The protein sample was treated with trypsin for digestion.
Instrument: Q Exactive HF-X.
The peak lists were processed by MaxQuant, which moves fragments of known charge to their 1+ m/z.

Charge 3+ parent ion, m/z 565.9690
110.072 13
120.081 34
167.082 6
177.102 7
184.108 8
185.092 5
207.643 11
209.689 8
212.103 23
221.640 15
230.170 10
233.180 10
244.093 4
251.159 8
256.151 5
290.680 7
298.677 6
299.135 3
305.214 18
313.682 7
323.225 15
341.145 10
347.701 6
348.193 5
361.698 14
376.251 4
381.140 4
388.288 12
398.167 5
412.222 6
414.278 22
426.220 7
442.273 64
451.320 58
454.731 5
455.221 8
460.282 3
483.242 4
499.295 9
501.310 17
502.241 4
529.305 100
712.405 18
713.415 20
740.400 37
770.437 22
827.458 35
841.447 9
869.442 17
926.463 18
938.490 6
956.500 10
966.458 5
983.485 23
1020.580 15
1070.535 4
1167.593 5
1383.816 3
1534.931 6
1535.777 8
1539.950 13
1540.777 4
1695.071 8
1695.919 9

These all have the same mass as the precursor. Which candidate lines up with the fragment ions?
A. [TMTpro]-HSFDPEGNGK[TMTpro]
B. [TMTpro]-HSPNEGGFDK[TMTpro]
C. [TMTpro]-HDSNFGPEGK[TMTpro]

Answer: B ([TMTpro]-HSPNEGGFDK[TMTpro]).

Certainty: high
Matched peaks: 451.320 y1 +K[TMTpro]; 713.415 y3 +FD; 770.437 y4 +G; 827.458 y5 +G; 956.500 y6 +E; 1070.535 y7 +N; 1167.593 y8 +P; 442.273 b1 +[TMTpro]-H; 221.640 b1++; 529.305 b2 +S; 313.682 b3++ +P; 740.400 b4 +N; 869.442 b5 +E; 926.463 b6 +G; 983.485 b7 +G; 938.490 y6-H2O; 256.151 b2-H2O++; 361.698 b4-H2O++; 426.220 b5-H2O++; 454.731 b6-H2O++; 455.221 b6-NH3++; 966.458 b7-NH3; 483.242 b7-H2O++; 414.278 a1; 501.310 a2; 712.405 a4; 841.447 a5; 167.082 int. SP-H2O; 184.108 int. PN-CO; 185.092 int. SP; 212.103 int. PN; 244.093 int. NE; 299.135 int. SPN; 341.145 int. PNE; 398.167 int. PNEG; 110.072 H immonium; 120.081 F immonium; 305.214 cleaved tag